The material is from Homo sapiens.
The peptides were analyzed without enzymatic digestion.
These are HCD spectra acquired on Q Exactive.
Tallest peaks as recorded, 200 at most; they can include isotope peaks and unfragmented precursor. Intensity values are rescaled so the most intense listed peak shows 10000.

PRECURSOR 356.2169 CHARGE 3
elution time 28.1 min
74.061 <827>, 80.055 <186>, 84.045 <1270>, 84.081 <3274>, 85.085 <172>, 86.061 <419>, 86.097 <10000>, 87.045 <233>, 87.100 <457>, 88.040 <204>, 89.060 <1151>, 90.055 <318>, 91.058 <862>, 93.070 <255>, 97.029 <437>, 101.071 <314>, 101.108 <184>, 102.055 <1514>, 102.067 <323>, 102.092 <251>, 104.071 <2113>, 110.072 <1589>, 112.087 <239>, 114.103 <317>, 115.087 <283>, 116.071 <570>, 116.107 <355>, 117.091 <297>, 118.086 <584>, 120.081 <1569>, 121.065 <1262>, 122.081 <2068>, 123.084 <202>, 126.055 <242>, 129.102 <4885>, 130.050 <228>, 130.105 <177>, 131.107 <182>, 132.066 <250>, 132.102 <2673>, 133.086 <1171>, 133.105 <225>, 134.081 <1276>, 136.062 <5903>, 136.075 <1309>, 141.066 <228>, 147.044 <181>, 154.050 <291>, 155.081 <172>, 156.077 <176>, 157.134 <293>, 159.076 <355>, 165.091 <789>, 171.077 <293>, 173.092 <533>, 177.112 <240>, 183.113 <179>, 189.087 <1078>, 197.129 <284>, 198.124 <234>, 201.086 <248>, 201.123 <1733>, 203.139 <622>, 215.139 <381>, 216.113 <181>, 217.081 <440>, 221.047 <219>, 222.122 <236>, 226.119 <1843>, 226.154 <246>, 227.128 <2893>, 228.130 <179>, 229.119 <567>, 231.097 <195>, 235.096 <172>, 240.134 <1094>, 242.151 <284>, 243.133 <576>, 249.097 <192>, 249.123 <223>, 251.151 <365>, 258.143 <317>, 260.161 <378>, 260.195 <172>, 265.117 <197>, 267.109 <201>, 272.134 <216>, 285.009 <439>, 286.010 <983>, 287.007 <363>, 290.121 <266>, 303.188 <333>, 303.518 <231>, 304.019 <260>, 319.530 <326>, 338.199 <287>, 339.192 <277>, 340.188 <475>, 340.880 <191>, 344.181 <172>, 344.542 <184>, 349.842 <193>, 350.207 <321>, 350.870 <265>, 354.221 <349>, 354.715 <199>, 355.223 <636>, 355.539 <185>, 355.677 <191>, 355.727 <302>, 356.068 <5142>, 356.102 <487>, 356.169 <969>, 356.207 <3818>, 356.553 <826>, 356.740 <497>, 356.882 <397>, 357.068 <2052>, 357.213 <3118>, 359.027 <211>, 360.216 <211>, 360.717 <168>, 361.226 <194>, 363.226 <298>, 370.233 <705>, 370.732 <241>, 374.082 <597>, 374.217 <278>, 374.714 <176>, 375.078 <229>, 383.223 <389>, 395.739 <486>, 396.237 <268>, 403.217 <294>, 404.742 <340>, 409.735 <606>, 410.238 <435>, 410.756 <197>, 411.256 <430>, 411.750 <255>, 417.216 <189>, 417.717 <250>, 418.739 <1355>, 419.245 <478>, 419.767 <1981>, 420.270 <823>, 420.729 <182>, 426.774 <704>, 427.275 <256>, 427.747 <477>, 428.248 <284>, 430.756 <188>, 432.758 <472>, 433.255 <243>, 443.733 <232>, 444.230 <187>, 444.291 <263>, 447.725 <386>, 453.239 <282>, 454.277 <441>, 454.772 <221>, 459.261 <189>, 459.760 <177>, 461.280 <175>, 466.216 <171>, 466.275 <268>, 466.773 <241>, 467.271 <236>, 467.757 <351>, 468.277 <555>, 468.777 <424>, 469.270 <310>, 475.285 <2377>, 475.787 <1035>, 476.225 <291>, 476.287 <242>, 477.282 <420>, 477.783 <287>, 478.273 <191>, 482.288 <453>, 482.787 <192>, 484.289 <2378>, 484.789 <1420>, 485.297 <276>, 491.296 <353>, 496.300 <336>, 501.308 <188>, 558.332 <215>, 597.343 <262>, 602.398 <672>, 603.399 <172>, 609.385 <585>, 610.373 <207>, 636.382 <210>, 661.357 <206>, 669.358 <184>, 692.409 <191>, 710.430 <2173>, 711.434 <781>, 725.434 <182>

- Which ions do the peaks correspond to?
  132.102 = y1; 203.139 = y2; 496.300 = y4; 609.385 = y5; 710.430 = y6; 419.767 = y7^2; 484.289 = y8^2; 229.119 = b2; 432.758 = b7^2; 468.277 = b8^2; 411.256 = y7-NH3^2; 475.285 = y8-H2O^2; 340.188 = b3-NH3; 201.123 = a2; 74.061 = imm T; 84.045 = imm E-H2O; 84.081 = imm K-NH3; 86.097 = imm L/I; 101.108 = imm K; 102.055 = imm E; 110.072 = imm H; 112.087 = imm R-NH3; 85.085 = imm K-NH3 iso1; 87.100 = imm L/I iso1; 133.105 = y1 iso1; 420.270 = y7^2 iso1; 468.777 = b8^2 iso1; 475.787 = y8-H2O^2 iso1; 476.287 = y8-H2O^2 iso2; 484.789 = y8^2 iso1; 711.434 = y6 iso1

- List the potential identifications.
  VEKTLRHAL, almost certain

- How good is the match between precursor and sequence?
  The expected m/z is 356.2171, making the error -0.6 ppm.

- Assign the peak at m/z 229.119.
  What appears at m/z 229.119 is b2, namely the first 2 residues (VE), charge 1+.

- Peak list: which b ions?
  b2, b7 and b8.